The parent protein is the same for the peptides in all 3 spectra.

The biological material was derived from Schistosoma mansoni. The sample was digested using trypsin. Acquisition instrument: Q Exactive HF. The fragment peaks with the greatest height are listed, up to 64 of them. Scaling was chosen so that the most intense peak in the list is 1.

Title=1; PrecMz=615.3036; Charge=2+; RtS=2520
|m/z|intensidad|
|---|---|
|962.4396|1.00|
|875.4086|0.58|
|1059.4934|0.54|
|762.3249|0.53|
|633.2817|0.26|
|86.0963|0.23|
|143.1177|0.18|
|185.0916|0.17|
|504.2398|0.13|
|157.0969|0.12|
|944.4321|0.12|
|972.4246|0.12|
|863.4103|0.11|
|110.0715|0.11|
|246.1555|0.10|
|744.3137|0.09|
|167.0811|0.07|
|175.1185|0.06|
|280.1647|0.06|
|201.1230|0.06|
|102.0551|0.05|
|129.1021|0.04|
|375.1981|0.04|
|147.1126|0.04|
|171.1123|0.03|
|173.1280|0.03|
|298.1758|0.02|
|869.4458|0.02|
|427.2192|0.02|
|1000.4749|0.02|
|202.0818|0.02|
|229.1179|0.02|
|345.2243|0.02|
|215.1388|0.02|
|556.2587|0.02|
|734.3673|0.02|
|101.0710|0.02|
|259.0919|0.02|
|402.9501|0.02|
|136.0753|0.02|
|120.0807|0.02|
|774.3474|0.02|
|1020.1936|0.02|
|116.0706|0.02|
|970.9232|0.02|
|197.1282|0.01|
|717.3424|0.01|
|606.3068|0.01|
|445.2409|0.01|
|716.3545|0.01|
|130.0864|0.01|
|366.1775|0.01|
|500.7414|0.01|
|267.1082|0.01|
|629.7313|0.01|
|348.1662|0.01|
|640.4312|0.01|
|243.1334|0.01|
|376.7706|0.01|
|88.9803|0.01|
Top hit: GLPSLEEEEAR
Assignment confidence: 99%
Annotation: 962.4396 -> y8, 875.4086 -> y7, 1059.4934 -> y9, 762.3249 -> y6, 633.2817 -> y5, 86.0963 -> imm. L/I, 143.1177 -> a2, 185.0916 -> internal-PS, 504.2398 -> y4, 157.0969 -> internal-PS-CO, 944.4321 -> y8-H2O, 246.1555 -> y2, 744.3137 -> y6-H2O, 167.0811 -> internal-PS-H2O, 175.1185 -> y1, 280.1647 -> internal-LPS-H2O, 201.1230 -> internal-SL, 102.0551 -> imm. E, 375.1981 -> y3, 171.1123 -> b2, 173.1280 -> internal-SL-CO, 298.1758 -> internal-LPS, 427.2192 -> internal-PSLE, 215.1388 -> internal-LE-CO, 556.2587 -> internal-PSLEE, 259.0919 -> internal-EE, 243.1334 -> internal-LE

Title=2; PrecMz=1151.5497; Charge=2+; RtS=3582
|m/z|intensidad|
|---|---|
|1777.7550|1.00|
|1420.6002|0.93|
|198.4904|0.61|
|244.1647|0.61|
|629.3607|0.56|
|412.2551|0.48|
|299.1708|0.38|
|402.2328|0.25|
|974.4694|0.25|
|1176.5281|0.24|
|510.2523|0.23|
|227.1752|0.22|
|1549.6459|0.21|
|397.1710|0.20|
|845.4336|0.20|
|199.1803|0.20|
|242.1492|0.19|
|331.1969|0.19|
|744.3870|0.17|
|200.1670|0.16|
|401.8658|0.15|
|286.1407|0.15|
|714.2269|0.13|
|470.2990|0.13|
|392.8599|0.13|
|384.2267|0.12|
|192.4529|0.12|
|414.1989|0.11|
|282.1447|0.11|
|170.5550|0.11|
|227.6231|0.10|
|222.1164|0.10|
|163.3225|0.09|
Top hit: ILQGIDLEDESDETDGGIASPK
Assignment confidence: 99%
Annotation: 1777.7550 -> y17, 1420.6002 -> y14, 244.1647 -> y2, 629.3607 -> y7, 412.2551 -> b4, 299.1708 -> internal-LQG, 402.2328 -> y4, 974.4694 -> y10, 1176.5281 -> y12, 227.1752 -> b2, 1549.6459 -> y15, 845.4336 -> y9, 199.1803 -> a2, 242.1492 -> internal-LQ, 331.1969 -> y3, 744.3870 -> y8, 286.1407 -> internal-GID, 384.2267 -> y4-H2O, 414.1989 -> internal-QGID

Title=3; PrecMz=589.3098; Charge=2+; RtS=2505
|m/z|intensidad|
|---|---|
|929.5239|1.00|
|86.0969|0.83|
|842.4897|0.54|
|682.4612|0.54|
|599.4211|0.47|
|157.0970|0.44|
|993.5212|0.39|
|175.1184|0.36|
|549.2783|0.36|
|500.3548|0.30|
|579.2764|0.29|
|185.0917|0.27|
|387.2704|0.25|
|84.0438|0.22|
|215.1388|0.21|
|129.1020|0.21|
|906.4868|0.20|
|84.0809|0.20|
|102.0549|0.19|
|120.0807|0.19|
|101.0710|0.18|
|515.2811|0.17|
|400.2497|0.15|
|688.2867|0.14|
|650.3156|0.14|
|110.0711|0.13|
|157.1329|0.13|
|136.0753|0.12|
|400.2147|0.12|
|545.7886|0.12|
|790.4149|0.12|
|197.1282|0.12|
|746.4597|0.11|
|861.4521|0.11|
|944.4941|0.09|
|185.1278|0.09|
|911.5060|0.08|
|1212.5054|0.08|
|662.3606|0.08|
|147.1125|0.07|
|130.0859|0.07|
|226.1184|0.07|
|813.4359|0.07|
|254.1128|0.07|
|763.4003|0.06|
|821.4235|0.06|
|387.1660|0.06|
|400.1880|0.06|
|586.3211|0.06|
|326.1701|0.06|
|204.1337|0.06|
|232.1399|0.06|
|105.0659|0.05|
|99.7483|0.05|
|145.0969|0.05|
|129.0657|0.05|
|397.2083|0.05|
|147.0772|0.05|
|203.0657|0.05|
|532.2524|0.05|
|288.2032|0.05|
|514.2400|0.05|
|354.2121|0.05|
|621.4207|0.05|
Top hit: SPSC(cam)M(ox)VLLVR
Assignment confidence: 90%
Annotation: 929.5239 -> y8-CH4SO, 86.0969 -> imm. L/I, 842.4897 -> y7-CH4SO, 682.4612 -> y6-CH4SO, 599.4211 -> y5, 157.0970 -> a2, 993.5212 -> y8, 175.1184 -> y1, 500.3548 -> y4, 185.0917 -> b2, 387.2704 -> y3, 906.4868 -> y7, 545.7886 -> y9^2, 746.4597 -> y6, 254.1128 -> b3-H2O

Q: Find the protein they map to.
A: Adducin related protein (G4V7X9).

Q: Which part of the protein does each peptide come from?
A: SPSCMVLLVR (294-303), ILQGIDLEDESDETDGGIASPK (578-599), GLPSLEEEEAR (675-685).

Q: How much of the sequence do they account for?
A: The sequence coverage is 43 of 779 residues, equal to 6%.